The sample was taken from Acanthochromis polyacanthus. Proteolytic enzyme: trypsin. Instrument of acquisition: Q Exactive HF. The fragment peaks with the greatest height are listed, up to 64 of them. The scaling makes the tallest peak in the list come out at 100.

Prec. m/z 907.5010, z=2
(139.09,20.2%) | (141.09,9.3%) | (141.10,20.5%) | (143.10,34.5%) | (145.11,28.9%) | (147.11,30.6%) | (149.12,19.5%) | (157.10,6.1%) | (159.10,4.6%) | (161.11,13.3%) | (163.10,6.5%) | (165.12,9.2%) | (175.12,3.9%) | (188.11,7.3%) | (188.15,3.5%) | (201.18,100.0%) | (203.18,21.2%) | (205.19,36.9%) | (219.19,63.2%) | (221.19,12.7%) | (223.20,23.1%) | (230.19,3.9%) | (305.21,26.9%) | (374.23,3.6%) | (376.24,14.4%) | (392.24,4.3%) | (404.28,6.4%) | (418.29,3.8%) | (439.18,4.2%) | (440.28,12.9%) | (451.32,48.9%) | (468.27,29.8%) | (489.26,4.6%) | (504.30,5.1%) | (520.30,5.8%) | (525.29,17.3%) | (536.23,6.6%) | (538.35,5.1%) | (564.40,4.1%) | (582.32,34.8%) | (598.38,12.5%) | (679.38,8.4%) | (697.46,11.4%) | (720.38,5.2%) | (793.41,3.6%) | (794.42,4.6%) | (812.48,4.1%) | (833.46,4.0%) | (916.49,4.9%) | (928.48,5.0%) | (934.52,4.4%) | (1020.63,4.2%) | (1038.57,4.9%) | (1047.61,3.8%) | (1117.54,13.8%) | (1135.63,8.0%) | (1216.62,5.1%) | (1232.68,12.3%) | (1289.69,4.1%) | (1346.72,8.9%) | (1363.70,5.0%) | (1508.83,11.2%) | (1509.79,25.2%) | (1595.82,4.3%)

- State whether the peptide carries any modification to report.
  Yes (an iTRAQ 8-plex tag on the N-terminus and an iTRAQ 8-plex tag on K11).

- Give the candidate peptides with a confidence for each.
  * [iTRAQ8plex]-YGGPPPEDVFK[iTRAQ8plex] (99%)

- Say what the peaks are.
  305.21 (intact tag), 439.18 (internal PPED), 440.28 (a(1)), 451.32 (y(1)), 468.27 (b(1)), 525.29 (b(2)), 536.23 (internal PPPED), 582.32 (b(3)), 598.38 (y(2)), 679.38 (b(4)), 697.46 (y(3)), 812.48 (y(4)), 1038.57 (y(6)), 1117.54 (b(8)), 1135.63 (y(7)), 1232.68 (y(8)), 1346.72 (y(10))

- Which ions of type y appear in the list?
  y1, y2, y3, y4, y6, y7, y8 and y10.

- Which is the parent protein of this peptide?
  Heterogeneous nuclear ribonucleoprotein R (A0A3Q1FBT4), residues 147 to 157 (shared; other genes: 1).

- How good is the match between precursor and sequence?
  +0.2 ppm, based on a calculated m/z of 907.5009.

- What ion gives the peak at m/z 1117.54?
  Identity of m/z 1117.54: b(8) - the first 8 residues (YGGPPPED), charge 1+.